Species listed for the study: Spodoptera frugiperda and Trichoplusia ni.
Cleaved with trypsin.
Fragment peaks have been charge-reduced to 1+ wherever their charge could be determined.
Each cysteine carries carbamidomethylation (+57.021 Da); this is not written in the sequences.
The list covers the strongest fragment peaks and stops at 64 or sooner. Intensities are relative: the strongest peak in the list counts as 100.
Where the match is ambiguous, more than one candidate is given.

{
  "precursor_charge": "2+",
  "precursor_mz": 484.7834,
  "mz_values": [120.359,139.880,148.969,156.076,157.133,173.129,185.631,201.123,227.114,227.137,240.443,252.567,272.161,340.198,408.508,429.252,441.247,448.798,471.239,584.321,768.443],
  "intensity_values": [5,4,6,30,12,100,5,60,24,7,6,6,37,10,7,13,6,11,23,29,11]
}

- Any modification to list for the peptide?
  No reportable modification.

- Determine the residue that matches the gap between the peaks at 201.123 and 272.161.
  Observed difference: 71.038. Matching residue: alanine (A). Residue mass: 71.037.

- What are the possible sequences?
  1. SLALLMLAH | 99%

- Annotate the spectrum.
  * 156.076 = y1
* 227.114 = y2
* 340.198 = y3
* 471.239 = y4
* 584.321 = y5
* 768.443 = y7
* 201.123 = b2
* 272.161 = b3
* 173.129 = a2
* 429.252 = internal-ALLM

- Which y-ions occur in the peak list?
  y1, y2, y3, y4, y5 and y7.

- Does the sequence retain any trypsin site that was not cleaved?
  Missed sites: 0.

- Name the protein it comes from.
  Golgi phosphoprotein 3 homolog sauron (LOC118276348, A0A2H1WAF5, Spodoptera frugiperda), residues 223 to 231; number of other genes with the same peptide: 1.